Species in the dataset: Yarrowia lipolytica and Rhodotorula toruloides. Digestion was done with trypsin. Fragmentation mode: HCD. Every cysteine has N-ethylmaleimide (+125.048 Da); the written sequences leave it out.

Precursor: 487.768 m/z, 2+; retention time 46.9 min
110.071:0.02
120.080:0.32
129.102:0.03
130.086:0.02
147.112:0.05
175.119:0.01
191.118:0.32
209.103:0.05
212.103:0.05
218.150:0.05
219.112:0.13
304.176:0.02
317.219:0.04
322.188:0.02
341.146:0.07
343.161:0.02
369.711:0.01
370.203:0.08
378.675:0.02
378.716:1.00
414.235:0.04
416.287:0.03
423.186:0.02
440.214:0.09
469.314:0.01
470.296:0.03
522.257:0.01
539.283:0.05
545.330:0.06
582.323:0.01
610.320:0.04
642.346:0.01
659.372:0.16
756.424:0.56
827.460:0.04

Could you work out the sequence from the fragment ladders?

The 2+ precursor at m/z 487.768 corresponds to a neutral mass of 973.521 Da.

y series, read from the C-terminus, beginning at water plus a proton (19.018):
y1 147.112: +128.094 = K
y2 218.150: +71.038 = A
y3 317.219: +99.069 = V
y4 416.287: +99.068 = V
y5 545.330: +129.043 = E
y6 659.372: +114.042 = N
y7 756.424: +97.052 = P
y8 827.460: +71.036 = A
Last y -> MH+ (whole peptide): 147.07 = F

The matched peptide is FAPNEVVAK, calculated mass 973.523 Da.

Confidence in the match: 0.99
Fragment annotation: {"y(1)": 147.112, "y(2)": 218.150, "y(3)": 317.219, "y(4)": 416.287, "y(5)": 545.330, "y(6)": 659.372, "y(7)": 756.424, "y(7)²⁺": 378.716, "y(8)": 827.460, "y(8)²⁺": 414.235, "b(2)": 219.112, "y(1)-H2O": 129.102, "y(1)-NH3": 130.086, "y(6)-NH3": 642.346, "y(7)-H2O²⁺": 369.711, "y(7)-NH3²⁺": 370.203, "a(2)": 191.118, "internal-PN": 212.103, "internal-PNE": 341.146, "internal-NEV": 343.161, "internal-PNEV": 440.214, "internal-PNEVV": 539.283, "internal-PNEVVA": 610.320, "Imm-F": 120.080}